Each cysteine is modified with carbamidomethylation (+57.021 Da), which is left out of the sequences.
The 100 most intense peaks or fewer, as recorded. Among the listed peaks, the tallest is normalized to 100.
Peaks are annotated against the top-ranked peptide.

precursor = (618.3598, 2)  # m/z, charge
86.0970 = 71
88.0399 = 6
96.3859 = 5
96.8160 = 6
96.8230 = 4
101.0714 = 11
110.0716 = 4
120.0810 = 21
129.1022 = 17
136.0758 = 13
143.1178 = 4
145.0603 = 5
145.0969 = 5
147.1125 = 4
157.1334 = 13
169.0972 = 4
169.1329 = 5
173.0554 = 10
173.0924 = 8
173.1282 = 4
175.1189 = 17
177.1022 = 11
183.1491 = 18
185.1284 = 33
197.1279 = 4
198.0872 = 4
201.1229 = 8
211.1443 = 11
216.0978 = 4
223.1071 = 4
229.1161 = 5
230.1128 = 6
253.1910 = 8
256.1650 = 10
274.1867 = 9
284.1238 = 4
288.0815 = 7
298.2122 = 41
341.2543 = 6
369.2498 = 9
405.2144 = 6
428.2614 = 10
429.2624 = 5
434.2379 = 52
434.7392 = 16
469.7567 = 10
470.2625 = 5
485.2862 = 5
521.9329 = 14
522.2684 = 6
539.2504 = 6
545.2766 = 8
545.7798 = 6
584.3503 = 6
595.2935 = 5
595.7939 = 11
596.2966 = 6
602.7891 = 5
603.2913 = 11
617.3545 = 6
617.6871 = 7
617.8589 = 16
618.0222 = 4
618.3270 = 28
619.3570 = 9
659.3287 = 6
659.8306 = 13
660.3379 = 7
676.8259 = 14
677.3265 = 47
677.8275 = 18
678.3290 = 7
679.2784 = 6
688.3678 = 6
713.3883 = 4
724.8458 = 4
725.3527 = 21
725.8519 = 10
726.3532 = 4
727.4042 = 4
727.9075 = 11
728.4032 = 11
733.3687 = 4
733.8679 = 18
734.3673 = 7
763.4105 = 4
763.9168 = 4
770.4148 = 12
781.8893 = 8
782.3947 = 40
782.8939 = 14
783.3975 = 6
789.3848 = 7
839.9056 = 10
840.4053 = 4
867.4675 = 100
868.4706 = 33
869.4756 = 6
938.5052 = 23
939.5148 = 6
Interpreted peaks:
m/z 86.0970: Imm-L/I
m/z 157.1334: a2
m/z 175.1189: y1
m/z 185.1284: b2
m/z 256.1650: int. AIA
m/z 284.1238: int. PGE
m/z 298.2122: b3
m/z 341.2543: a4
m/z 369.2498: b4
m/z 434.2379: y8++
m/z 434.7392: y8++ iso1
m/z 469.7567: y9++
m/z 470.2625: y9++ iso1
m/z 485.2862: y4
m/z 584.3503: y5
m/z 713.3883: y6
m/z 770.4148: y7
m/z 867.4675: y8
m/z 868.4706: y8 iso1
m/z 869.4756: y8 iso2
m/z 938.5052: y9
m/z 939.5148: y9 iso1
Putative peptide: LAIAPGEVVNPR
Confidence in the match: 99%
Elemental formula: C55H94N16O16
Calculated monoisotopic mass: 1234.7034 Da
Precursor error: +1.4 ppm
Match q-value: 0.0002

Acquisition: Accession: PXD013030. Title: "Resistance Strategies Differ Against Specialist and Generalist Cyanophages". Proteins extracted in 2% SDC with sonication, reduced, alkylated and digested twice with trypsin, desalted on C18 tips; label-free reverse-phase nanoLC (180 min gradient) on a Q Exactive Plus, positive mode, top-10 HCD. Conditions of this sample: organism: Synechococcus; treatment: uninfected. The protein sample was treated with trypsin for digestion. Ions fragmented via HCD.